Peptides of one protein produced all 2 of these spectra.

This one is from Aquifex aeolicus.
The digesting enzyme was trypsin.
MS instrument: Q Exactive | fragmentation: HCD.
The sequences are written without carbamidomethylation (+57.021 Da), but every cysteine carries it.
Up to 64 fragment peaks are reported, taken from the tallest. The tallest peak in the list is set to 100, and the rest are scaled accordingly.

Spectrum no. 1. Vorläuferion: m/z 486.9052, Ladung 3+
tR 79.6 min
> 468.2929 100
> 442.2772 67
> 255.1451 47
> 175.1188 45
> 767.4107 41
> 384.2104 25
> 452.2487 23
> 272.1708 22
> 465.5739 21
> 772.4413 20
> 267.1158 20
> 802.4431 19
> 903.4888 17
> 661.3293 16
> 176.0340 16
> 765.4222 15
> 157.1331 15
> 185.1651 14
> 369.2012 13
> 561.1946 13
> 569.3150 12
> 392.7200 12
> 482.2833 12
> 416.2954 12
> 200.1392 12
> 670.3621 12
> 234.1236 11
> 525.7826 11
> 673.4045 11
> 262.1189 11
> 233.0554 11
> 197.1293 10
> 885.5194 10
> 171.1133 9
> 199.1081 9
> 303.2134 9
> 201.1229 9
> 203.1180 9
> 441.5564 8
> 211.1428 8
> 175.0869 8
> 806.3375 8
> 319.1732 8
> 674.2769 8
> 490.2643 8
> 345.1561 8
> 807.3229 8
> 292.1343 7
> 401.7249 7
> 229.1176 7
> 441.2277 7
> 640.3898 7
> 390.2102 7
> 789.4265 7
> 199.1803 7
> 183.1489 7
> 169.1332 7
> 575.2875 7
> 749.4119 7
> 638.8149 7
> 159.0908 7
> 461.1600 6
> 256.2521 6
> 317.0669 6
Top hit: M(+15.99)FNFTEEQIKR (confident)
Explained peaks:
> 468.2929 100 [?]
> 442.2772 67 [?]
> 255.1451 47 [?]
> 175.1188 45 [y1]
> 767.4107 41 [?]
> 384.2104 25 [?]
> 452.2487 23 [y7++]
> 272.1708 22 [?]
> 465.5739 21 [precursor-CH4SO+++]
> 772.4413 20 [?]
> 267.1158 20 [a2]
> 802.4431 19 [y6]
> 903.4888 17 [y7]
> 661.3293 16 [?]
> 176.0340 16 [?]
> 765.4222 15 [?]
> 157.1331 15 [?]
> 185.1651 14 [?]
> 369.2012 13 [?]
> 561.1946 13 [?]
> 569.3150 12 [?]
> 392.7200 12 [y6-H2O++]
> 482.2833 12 [?]
> 416.2954 12 [y3]
> 200.1392 12 [y3-NH3++]
> 670.3621 12 [?]
> 234.1236 11 [?]
> 525.7826 11 [y8++]
> 673.4045 11 [y5]
> 262.1189 11 [?]
> 233.0554 11 [?]
> 197.1293 10 [?]
> 885.5194 10 [?]
> 171.1133 9 [?]
> 199.1081 9 [?]
> 303.2134 9 [y2]
> 201.1229 9 [?]
> 203.1180 9 [?]
> 441.5564 8 [?]
> 211.1428 8 [?]
> 175.0869 8 [?]
> 806.3375 8 [?]
> 319.1732 8 [?]
> 674.2769 8 [?]
> 490.2643 8 [?]
> 345.1561 8 [b3-CH4SO]
> 807.3229 8 [?]
> 292.1343 7 [?]
> 401.7249 7 [y6++]
> 229.1176 7 [?]
> 441.2277 7 [?]
> 640.3898 7 [?]
> 390.2102 7 [?]
> 789.4265 7 [?]
> 199.1803 7 [?]
> 183.1489 7 [?]
> 169.1332 7 [?]
> 575.2875 7 [?]
> 749.4119 7 [?]
> 638.8149 7 [?]
> 159.0908 7 [?]
> 461.1600 6 [?]
> 256.2521 6 [?]
> 317.0669 6 [?]

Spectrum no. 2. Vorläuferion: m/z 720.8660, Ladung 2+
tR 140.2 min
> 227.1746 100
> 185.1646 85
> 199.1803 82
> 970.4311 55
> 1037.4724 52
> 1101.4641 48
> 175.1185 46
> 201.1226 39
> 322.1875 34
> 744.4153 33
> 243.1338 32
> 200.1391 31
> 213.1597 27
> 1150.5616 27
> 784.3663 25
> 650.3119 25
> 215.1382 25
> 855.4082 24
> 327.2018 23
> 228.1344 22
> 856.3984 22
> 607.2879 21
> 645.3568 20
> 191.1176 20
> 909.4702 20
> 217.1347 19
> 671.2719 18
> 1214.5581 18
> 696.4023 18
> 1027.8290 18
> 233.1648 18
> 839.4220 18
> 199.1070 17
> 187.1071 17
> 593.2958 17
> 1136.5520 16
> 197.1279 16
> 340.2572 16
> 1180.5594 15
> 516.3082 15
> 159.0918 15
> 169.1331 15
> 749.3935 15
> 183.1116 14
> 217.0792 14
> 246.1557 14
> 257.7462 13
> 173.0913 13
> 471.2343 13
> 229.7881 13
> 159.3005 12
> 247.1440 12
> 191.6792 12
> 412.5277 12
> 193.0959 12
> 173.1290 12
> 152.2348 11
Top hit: LLIMDALSM(+15.99)DFR (confident)
Explained peaks:
> 227.1746 100 [b2]
> 185.1646 85 [?]
> 199.1803 82 [a2]
> 970.4311 55 [y8]
> 1037.4724 52 [y9-CH4SO]
> 1101.4641 48 [y9]
> 175.1185 46 [y1]
> 201.1226 39 [?]
> 322.1875 34 [y2]
> 744.4153 33 [?]
> 243.1338 32 [?]
> 200.1391 31 [?]
> 213.1597 27 [?]
> 1150.5616 27 [y10-CH4SO]
> 784.3663 25 [y6]
> 650.3119 25 [?]
> 215.1382 25 [?]
> 855.4082 24 [y7]
> 327.2018 23 [?]
> 228.1344 22 [?]
> 856.3984 22 [?]
> 607.2879 21 [?]
> 645.3568 20 [?]
> 191.1176 20 [?]
> 909.4702 20 [?]
> 217.1347 19 [?]
> 671.2719 18 [y5]
> 1214.5581 18 [y10]
> 696.4023 18 [?]
> 1027.8290 18 [?]
> 233.1648 18 [?]
> 839.4220 18 [?]
> 199.1070 17 [?]
> 187.1071 17 [?]
> 593.2958 17 [?]
> 1136.5520 16 [?]
> 197.1279 16 [?]
> 340.2572 16 [b3]
> 1180.5594 15 [?]
> 516.3082 15 [?]
> 159.0918 15 [?]
> 169.1331 15 [?]
> 749.3935 15 [?]
> 183.1116 14 [?]
> 217.0792 14 [?]
> 246.1557 14 [?]
> 257.7462 13 [?]
> 173.0913 13 [?]
> 471.2343 13 [?]
> 229.7881 13 [?]
> 159.3005 12 [?]
> 247.1440 12 [?]
> 191.6792 12 [?]
> 412.5277 12 [?]
> 193.0959 12 [?]
> 173.1290 12 [?]
> 152.2348 11 [?]

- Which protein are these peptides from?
  Molybdopterin-synthase adenylyltransferase (moeB, O67348).

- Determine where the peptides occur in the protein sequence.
  MFNFTEEQIKR (1-11), LLIMDALSMDFR (227-238).

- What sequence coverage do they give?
  Together they cover 23 out of 271 residues (8%).